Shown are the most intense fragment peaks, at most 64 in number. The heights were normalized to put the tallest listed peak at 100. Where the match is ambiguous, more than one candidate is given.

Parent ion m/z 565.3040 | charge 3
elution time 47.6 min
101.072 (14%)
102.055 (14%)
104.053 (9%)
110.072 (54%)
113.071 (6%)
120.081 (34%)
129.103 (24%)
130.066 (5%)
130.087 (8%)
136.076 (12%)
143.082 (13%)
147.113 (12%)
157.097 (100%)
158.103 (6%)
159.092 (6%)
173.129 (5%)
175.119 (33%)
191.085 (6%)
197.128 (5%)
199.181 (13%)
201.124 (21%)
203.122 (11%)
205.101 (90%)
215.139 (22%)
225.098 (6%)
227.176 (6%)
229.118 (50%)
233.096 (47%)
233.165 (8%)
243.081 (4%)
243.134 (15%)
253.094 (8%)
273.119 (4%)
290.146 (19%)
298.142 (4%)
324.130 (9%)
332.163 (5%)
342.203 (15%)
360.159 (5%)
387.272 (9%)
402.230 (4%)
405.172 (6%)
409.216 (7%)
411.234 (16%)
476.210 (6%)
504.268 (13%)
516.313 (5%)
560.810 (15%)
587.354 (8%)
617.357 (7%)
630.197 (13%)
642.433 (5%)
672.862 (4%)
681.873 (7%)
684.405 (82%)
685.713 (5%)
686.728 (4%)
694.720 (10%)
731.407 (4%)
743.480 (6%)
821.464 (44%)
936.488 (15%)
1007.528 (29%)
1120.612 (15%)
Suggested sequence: TMVEIIADHPAELVR (99%)
Molecular formula: C74H124N20O23S
Calculated mass: 1692.8869 Da
Matched intensity: 66%
Protein match: Runt-related transcription factor 2 (RUNX2, Q13950)
Protein positions: 101-115
Neutral mass: 1692.890 Da
Order not fixed by the main ion series: T1-M2, L13-V14
Assignments:
y1+	175.119
y3+	387.272
y4+	516.313
y5+	587.354
y6+	684.405
y7+	821.464
y7++	411.234
y8+	936.488
y9+	1007.528
y9++	504.268
y10+	1120.612
y10++	560.810
y11++	617.357
y12++	681.873
y13++	731.407
b2+	233.096
b3+	332.163
y7-H2O++	402.230
y12-H2O++	672.862
a2+	205.101
int(II-CO)	199.181
int(VE-CO)	201.124
int(EI-CO)	215.139
int(DH-CO)	225.098
int(II)	227.176
int(VE)	229.118
int(EI)	243.134
int(DH)	253.094
int(PAE)	298.142
int(ADH)	324.130
int(VEI)	342.203
int(MVE)	360.159
immonium E	102.055
immonium M	104.053
immonium H	110.072

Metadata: The biological material was derived from Homo sapiens. Experimental condition: material: cells; health: clear cell renal cell carcinoma; treatment: anti-PAX8 pull-down. The digesting enzyme was trypsin. The instrument in this experiment was Q Exactive; ions were fragmented by HCD.